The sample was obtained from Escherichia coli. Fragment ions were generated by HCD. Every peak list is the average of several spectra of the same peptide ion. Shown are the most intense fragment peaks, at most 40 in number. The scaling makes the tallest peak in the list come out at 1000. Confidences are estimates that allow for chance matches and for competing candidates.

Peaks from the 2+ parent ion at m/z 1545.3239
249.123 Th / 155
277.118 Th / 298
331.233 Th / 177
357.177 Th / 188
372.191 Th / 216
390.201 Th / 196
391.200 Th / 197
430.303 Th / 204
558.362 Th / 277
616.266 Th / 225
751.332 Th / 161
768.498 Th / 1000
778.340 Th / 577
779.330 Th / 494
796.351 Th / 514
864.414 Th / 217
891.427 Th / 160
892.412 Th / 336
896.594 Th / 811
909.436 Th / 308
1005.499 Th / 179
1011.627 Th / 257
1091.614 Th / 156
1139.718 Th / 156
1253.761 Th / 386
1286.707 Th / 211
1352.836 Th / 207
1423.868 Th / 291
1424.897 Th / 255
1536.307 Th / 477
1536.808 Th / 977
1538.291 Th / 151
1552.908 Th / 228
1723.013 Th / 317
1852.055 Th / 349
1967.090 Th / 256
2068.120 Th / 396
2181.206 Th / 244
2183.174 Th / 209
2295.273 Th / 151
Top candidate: EFLENYLLTDEGLEAVNKDKPLGAVALK (99%)
Modified residues: none | Chemical formula: C140H225N33O45 | Cleavages seen: 19 of 27 | Organism: Escherichia coli | Order not shown by the fragments: E1-F2, E4-Y6, G12-L13, P21-L22, G23-A24, A26-K28
Interpreted peaks: y8 at 768.498 | precursor-NH3++ at 1536.808 | y9 at 896.594 | b6-H2O at 778.340 | b6 at 796.351 | b6-NH3 at 779.330 | precursor-H2O++ at 1536.307 | y20 at 2068.120 | y12 at 1253.761 | y18 at 1852.055 | b7-NH3 at 892.412 | y17 at 1723.013 | b7 at 909.436 | b2 at 277.118 | y14 at 1423.868 | y6 at 558.362 | y10 at 1011.627 | y19 at 1967.090 | y21 at 2181.206 | y15 at 1552.908 | b5-NH3 at 616.266 | b3-H2O at 372.191 | y13 at 1352.836 | y4 at 430.303 | NYL internal at 391.200 | b3 at 390.201 | LEN internal at 357.177 | b8-NH3 at 1005.499 | y3 at 331.233 | b7-H2O at 891.427 | y11 at 1139.718 | a2 at 249.123